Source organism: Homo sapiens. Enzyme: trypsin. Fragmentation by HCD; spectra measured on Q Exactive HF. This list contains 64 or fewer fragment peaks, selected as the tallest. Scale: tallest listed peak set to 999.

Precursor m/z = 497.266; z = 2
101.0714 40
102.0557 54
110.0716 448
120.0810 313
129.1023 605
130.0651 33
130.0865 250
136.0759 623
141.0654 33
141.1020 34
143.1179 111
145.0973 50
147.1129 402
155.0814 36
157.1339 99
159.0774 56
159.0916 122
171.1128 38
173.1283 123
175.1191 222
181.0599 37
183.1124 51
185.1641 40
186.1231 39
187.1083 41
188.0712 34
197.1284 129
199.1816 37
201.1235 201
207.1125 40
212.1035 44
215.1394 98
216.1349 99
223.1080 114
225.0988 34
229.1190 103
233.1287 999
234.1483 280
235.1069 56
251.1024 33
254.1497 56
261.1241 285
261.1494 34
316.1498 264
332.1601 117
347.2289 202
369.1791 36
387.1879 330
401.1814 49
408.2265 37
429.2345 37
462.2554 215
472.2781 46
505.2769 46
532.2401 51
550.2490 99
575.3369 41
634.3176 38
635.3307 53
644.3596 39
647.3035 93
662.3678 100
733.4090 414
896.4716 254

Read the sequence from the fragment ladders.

Precursor (2+) at m/z 497.266: neutral mass 992.517 Da.

The y ladder begins at 19.018 (water plus a proton) and is read from the C-terminus:
y1 147.1129: +128.0951 = K
y3 347.2289: +200.1160 = a gap that could be L/I + S, or T + V
y4 462.2554: +115.0265 = D
y5 575.3369: +113.0815 = L/I
y6 662.3678: +87.0309 = S
y7 733.4090: +71.0412 = A
y8 896.4716: +163.0626 = Y
Step from the last y ion to MH+: 97.05 = P

b series read N-terminus first; origin at a proton (1.007):
b2 261.1241: +260.1168 = a gap that could be L/I + M(+15.99), or P + Y
b3 332.1601: +71.0360 = A
b? 647.3035: +315.1434 = an open gap
Between the last b ion and the whole peptide (MH+ - H2O): 328.21 = an open gap

Result: PYASLD(200.1160 Da)K, incomplete where a mass is shown. Leu and Ile weigh the same, so both are written L.

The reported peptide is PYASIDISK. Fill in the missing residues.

200.1160: IS, 200.116 by calculation
Peptide mass: 992.518 Da (calculated).

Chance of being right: 0.99
Peaks accounted for: 147.1129 y_1, 347.2289 y_3, 462.2554 y_4, 575.3369 y_5, 662.3678 y_6, 733.4090 y_7, 896.4716 y_8, 261.1241 b_2, 332.1601 b_3, 647.3035 b_6, 129.1023 y_1-18, 130.0865 y_1-17, 216.1349 y_2-18, 644.3596 y_6-18, 401.1814 b_4-18, 233.1287 a_2, 141.0654 int(AS-18), 159.0774 int(AS), 173.1283 int(SI-28), 183.1124 int(SI-18), 201.1235 int(SI), 207.1125 int(YA-28), 229.1190 int(ID), 235.1069 int(YA), 316.1498 int(SID), 387.1879 int(ASID), 429.2345 int(SIDI), 136.0759 imm Y